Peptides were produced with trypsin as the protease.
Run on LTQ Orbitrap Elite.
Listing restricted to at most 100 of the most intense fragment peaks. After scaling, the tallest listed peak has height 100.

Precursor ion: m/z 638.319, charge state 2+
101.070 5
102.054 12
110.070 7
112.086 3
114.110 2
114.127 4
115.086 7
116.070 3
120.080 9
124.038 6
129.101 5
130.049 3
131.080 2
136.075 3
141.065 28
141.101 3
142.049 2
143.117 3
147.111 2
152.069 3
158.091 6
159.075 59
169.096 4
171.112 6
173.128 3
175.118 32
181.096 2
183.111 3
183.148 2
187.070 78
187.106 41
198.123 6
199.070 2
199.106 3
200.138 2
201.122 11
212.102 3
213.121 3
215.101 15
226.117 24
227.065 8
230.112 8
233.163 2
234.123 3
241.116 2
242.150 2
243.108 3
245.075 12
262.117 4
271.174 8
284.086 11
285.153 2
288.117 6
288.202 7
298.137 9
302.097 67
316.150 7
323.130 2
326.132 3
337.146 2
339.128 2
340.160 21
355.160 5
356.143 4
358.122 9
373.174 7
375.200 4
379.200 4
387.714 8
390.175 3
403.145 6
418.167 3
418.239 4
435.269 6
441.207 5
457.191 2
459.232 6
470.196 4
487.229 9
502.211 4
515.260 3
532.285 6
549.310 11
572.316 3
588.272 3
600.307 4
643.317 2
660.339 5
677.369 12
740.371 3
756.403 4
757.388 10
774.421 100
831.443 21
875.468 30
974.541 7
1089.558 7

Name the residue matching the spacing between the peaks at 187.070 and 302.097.
A residue mass of 115.027, that of aspartate (D), matches the observed gap of 115.027.

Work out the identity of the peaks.
101.070  Q immonium
102.054  E immonium
112.086  R-NH3 immonium
120.080  F immonium
158.091  y1-NH3
159.075  a2
171.112  internal-TP-CO
173.128  internal-VT-CO
175.118  y1
181.096  internal-TP-H2O
183.111  internal-VT-H2O
187.070  b2
187.106  internal-DV-CO
198.123  internal-PQ-CO
199.106  internal-TP
201.122  internal-VT
215.101  internal-DV
226.117  internal-PQ
227.065  internal-ED-H2O
234.123  internal-NF-CO
243.108  internal-QN
245.075  internal-ED
262.117  internal-NF
271.174  y2-NH3
284.086  b3-H2O
288.202  y2
298.137  internal-DVT-H2O
302.097  b3
316.150  internal-DVT
340.160  internal-PQN
375.200  internal-NFL
379.200  y6-NH3^2
387.714  y6^2
390.175  internal-QNF
418.239  y3-NH3
435.269  y3
441.207  internal-TPQN
487.229  internal-PQNF
502.211  b5
532.285  y4-NH3
549.310  y4
600.307  internal-PQNFL
660.339  y5-NH3
677.369  y5
757.388  y6-NH3
774.421  y6
875.468  y7
974.541  y8
1089.558  y9

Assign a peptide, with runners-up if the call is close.
GEDVTPQNFLR (confidence 0.99)

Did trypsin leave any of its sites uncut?
Zero.

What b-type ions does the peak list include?
b2, b3 and b5.